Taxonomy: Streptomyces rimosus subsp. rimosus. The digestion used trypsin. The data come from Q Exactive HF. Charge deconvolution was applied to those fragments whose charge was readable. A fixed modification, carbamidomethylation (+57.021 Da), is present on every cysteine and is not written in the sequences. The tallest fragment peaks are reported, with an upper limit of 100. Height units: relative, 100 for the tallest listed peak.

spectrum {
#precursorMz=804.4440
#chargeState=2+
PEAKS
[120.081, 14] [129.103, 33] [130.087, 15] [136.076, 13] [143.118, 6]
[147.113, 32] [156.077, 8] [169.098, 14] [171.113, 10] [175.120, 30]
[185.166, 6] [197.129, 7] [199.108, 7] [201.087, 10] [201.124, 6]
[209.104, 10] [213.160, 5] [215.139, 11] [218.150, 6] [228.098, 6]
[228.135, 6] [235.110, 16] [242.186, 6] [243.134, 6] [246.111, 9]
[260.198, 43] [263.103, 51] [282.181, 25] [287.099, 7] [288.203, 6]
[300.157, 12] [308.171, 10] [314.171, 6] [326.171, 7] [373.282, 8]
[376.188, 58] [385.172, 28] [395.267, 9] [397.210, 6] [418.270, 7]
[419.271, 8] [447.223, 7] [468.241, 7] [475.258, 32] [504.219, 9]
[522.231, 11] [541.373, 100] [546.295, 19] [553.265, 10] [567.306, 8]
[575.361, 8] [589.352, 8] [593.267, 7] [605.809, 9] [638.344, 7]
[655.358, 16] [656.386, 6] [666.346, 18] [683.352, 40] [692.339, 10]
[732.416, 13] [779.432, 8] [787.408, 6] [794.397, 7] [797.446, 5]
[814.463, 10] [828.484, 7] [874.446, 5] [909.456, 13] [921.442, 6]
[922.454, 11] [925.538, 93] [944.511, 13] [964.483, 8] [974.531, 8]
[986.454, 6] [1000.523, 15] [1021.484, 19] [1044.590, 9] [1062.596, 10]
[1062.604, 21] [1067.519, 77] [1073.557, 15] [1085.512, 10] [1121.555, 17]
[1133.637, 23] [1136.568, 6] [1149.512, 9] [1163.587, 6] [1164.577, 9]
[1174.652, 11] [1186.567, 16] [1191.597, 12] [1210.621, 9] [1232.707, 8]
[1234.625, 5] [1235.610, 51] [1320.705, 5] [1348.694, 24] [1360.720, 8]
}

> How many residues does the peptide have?
15 amino acid residues.

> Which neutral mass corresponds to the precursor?
The m/z less the proton mass (1.00728), all multiplied by 2, is 1606.873 Da.

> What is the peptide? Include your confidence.
DFIVAHPTADPAILK, probability 99%

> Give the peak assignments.
147.11 -> y1, 260.20 -> y2, 373.28 -> y3, 541.37 -> y5, 828.48 -> y8, 925.54 -> y9, 1062.60 -> y10, 1133.64 -> y11, 1232.71 -> y12, 263.10 -> b2, 376.19 -> b3, 475.26 -> b4, 546.30 -> b5, 683.35 -> b6, 1067.52 -> b10, 1164.58 -> b11, 1235.61 -> b12, 1348.69 -> b13, 129.10 -> y1-H2O, 130.09 -> y1-NH3, 242.19 -> y2-H2O, 1044.59 -> y10-H2O, 235.11 -> a2, 655.36 -> a6, 1320.71 -> a13, 143.12 -> int VA-CO, 169.10 -> int PA, 171.11 -> int VA, 185.17 -> int IV-CO, 199.11 -> int PT, 209.10 -> int AH, 213.16 -> int IV, 282.18 -> int PAI, 308.17 -> int VAH, 385.17 -> int PTAD, 395.27 -> int PAIL, 397.21 -> int DPAI, 553.27 -> int PTADPA, 120.08 -> imm(F)

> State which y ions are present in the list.
y1, y2, y3, y5, y8, y9, y10, y11 and y12.

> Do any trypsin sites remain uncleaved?
It has none.